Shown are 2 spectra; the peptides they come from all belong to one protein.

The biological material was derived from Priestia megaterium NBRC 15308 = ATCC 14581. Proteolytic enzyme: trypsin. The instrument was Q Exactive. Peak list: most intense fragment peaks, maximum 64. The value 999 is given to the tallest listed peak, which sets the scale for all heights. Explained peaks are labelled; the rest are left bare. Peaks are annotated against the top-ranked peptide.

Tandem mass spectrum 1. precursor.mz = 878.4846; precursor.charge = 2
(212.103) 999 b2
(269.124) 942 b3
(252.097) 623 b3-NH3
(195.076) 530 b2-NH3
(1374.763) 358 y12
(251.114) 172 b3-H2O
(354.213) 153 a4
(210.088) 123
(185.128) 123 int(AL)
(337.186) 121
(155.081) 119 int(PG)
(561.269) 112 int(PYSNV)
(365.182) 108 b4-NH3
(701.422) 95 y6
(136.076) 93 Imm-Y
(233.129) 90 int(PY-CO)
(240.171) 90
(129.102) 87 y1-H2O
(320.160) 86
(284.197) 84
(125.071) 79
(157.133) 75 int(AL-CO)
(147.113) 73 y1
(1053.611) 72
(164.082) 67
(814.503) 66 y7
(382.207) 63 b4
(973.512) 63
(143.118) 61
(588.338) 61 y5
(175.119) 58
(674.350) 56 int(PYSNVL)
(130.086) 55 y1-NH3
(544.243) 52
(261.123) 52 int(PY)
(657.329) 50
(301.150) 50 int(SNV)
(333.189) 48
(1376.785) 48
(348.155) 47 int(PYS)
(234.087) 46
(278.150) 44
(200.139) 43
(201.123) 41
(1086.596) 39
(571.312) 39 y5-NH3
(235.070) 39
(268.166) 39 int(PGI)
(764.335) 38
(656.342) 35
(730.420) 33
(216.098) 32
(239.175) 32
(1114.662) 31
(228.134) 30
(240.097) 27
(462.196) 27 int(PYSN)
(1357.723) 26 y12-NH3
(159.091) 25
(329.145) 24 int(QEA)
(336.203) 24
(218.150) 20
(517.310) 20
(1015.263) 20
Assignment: NPGIPYSNVLLQEALK
Match confidence: 0.95

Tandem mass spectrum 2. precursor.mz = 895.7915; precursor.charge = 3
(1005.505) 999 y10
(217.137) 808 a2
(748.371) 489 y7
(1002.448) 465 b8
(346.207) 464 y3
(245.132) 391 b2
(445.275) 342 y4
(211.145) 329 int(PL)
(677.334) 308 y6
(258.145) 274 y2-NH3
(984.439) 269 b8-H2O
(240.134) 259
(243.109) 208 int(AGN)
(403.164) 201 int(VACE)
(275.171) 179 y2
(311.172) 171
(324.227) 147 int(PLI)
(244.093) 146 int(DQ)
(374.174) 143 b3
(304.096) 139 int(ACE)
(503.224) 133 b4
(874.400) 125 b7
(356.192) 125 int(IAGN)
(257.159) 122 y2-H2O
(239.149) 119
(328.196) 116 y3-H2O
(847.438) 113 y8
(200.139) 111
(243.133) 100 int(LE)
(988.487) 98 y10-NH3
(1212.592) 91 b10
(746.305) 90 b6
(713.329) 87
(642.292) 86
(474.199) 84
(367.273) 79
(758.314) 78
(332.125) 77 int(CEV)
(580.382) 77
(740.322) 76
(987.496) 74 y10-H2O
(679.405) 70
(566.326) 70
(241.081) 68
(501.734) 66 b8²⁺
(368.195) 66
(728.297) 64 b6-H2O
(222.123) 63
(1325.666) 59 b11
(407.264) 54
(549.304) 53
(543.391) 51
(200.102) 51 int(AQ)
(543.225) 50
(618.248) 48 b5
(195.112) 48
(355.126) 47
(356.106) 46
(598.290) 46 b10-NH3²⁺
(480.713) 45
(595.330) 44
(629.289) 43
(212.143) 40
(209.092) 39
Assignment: MLEEDQKQPLIAGNIGTVACEVAQK
Match confidence: 0.99

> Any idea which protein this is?
UDP-N-acetylmuramoylalanine--D-glutamate ligase (murD, A0A0B6AVF9).

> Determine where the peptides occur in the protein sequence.
NPGIPYSNVLLQEALK (78-93), MLEEDQKQPLIAGNIGTVACEVAQK (132-156).

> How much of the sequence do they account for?
Covered residues: 41/449 (9%).